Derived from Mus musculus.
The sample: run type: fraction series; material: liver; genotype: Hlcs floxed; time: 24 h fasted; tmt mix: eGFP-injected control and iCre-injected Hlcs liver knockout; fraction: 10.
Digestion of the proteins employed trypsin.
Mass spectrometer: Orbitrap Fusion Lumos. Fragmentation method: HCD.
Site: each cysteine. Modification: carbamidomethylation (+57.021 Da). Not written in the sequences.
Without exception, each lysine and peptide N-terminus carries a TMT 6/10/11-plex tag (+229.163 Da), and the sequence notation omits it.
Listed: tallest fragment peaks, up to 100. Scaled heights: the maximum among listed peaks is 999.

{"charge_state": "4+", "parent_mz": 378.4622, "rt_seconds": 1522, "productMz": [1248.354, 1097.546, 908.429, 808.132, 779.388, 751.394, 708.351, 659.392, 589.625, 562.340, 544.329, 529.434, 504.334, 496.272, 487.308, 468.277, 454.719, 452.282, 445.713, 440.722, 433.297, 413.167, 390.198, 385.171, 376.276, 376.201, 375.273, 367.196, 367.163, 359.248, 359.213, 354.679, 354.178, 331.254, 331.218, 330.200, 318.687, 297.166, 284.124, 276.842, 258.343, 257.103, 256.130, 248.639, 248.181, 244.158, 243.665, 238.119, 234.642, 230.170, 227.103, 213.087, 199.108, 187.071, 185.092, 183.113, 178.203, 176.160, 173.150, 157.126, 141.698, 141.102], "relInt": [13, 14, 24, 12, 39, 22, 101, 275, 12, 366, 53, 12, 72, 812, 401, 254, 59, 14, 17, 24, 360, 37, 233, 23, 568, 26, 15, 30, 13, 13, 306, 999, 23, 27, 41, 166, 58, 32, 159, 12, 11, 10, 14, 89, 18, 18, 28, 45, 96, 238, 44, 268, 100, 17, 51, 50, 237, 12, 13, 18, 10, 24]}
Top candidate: EHPDAEVQK, probability 0.99
Monoisotopic mass: 1509.8193 Da | Mass error: +0.3 ppm | Explained intensity: 68% | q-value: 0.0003 | From protein: Thiopurine S-methyltransferase (Tpmt, O55060) | Position in protein: 7-15 | Taxon: Mus musculus
Peak identities:
int PD-CO	185.092
int DA	187.071
int PD	213.087
tag ion	230.170
y2-NH3++	244.158
b2++	248.639
int PDA	284.124
b3++	297.166
a1	331.218
b4++	354.679
b1	359.213
y1-NH3	359.248
y1	376.276
b5++	390.198
int PDAE	413.167
b6-H2O++	445.713
b6++	454.719
a2	468.277
y2-NH3	487.308
b2	496.272
y2	504.334
b4	708.351
a5	751.394
b5	779.388
b6	908.429